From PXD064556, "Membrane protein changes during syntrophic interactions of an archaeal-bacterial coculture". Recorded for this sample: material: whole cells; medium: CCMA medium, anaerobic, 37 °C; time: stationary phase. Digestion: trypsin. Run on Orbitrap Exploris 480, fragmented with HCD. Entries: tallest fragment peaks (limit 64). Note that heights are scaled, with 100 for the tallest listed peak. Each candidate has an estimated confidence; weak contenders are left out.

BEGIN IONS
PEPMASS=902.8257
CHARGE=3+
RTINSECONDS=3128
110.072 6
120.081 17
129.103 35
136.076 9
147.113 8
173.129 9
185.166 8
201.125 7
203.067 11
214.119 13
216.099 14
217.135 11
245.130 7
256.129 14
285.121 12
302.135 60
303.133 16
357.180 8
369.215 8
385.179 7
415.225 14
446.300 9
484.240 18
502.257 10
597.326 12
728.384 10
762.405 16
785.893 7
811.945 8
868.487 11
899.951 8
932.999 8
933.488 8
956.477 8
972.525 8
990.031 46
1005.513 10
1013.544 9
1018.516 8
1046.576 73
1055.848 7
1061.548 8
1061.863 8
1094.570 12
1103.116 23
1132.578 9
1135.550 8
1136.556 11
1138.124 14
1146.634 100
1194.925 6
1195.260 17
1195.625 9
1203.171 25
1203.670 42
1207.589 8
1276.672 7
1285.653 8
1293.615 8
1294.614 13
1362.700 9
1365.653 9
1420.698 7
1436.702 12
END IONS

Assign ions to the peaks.
| m/z | ion |
|---|---|
| 129.103 | y1-18 |
| 136.076 | imm. Y |
| 147.113 | y1 |
| 173.129 | internal-IS-28 |
| 201.125 | internal-IS |
| 203.067 | b2 |
| 302.135 | b3 |
| 357.180 | internal-LNE |
| 415.225 | b4 |
| 446.300 | y4 |
| 484.240 | b5-18 |
| 502.257 | b5 |
| 597.326 | b6-18 |
| 762.405 | y13^2+ |
| 811.945 | y14^2+ |
| 868.487 | y15^2+ |
| 932.999 | y16^2+ |
| 990.031 | y17^2+ |
| 1046.576 | y18^2+ |
| 1103.116 | y19^2+ |
| 1138.124 | y20-17^2+ |
| 1146.634 | y20^2+ |
| 1203.171 | y21^2+ |
| 1203.670 | y21^2+ isotope |

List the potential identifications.
SDVISILNELVGEYDRSKIESLVK (confidence 99%)
Probable second peptide in the scan: SPAIAASAMATVDELSGGR (2+), giving b3 256.129, b4 369.215, y11 1135.550, y13 1293.615